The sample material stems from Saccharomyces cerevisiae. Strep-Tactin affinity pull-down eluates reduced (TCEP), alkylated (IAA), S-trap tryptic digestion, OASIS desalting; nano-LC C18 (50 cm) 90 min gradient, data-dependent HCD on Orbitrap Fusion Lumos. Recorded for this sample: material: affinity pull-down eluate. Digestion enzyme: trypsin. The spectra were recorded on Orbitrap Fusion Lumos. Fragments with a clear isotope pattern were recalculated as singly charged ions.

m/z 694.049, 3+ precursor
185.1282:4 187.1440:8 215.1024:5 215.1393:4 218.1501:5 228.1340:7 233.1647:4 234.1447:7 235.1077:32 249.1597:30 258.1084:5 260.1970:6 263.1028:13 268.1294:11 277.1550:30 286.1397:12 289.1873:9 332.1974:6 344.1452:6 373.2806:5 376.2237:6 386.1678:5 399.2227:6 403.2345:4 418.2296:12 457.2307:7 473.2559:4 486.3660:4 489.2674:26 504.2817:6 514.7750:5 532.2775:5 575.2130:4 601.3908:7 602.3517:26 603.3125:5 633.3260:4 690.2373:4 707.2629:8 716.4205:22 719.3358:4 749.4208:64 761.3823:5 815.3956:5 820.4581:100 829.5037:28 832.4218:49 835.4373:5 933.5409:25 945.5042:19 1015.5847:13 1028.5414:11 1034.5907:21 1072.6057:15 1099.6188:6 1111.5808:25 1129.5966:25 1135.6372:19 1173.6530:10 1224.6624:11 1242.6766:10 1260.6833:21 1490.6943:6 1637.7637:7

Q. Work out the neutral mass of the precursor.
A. Taking the proton mass 1.00728 off the m/z and then multiplying by 3 gives 2079.125 Da.

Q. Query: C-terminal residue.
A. K, lysine.

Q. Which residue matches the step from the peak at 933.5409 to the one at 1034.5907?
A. The match is threonine (T): gap 101.0498, residue mass 101.0477.

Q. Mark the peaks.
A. 218.1501 [y2 +AK] | 289.1873 [y3 +A] | 418.2296 [y4 +E] | 489.2674 [y5 +A] | 602.3517 [y6 +I] | 749.4208 [y7 +F] | 820.4581 [y8 +A] | 933.5409 [y9 +I] | 1034.5907 [y10 +T] | 1135.6372 [y11 +T] | 277.1550 [b2 +LY] | 376.2237 [b3 +V] | 504.2817 [b4 +Q] | 633.3260 [b5 +E] | 761.3823 [b6 +Q] | 832.4218 [b7 +A] | 945.5042 [b8 +L] | 1260.6833 [b11 +TTI] | 815.3956 [b7-NH3] | 1028.5414 [b9-H2O] | 1129.5966 [b10-H2O] | 1242.6766 [b11-H2O] | 249.1597 [a2] | 185.1282 [int AL] | 187.1440 [int LT-CO] | 215.1393 [int LT] | 228.1340 [int VQ] | 258.1084 [int QE] | 332.1974 [int IAF] | 386.1678 [int QEQ] | 403.2345 [int AFIA]

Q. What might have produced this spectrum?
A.
1. LYVQEQALTTIAFIAEAAK [near certain]